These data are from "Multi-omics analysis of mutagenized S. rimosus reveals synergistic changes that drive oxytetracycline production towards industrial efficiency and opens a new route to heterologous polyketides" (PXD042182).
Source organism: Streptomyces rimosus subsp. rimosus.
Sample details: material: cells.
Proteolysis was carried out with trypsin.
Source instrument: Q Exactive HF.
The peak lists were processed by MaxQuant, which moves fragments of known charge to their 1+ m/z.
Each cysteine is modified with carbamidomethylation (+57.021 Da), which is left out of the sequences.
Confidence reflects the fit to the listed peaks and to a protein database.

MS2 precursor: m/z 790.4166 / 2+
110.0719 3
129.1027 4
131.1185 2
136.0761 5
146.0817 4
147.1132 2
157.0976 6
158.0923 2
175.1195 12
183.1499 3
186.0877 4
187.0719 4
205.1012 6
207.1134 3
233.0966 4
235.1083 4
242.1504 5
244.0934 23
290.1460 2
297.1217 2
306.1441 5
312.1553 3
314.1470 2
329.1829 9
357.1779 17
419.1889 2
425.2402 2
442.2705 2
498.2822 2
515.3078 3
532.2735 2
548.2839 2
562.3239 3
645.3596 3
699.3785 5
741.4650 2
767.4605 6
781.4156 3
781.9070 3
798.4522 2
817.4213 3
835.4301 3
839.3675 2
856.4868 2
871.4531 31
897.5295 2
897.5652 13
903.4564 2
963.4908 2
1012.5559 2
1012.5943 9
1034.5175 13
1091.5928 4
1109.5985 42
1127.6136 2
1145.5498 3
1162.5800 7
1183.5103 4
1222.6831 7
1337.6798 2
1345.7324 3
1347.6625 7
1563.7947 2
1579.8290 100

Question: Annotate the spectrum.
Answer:
175.12	y1
515.31	y4
897.57	y8
1012.59	y9
1127.61	y10
1345.73	y12
235.11	b2
306.14	b3
1162.58	b11
158.09	y1-NH3
498.28	y4-NH3
767.46	y7-NH3
1109.60	y10-H2O
207.11	a2
781.42	parent-H2O++
781.91	parent-NH3++
1579.83	parent
136.08	imm(Y)

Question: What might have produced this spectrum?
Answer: AYAFDDIAVVPSRR (prob. 99%)

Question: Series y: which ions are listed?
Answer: y1, y4, y8, y9, y10 and y12.

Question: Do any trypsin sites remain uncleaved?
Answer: 1 (after R13).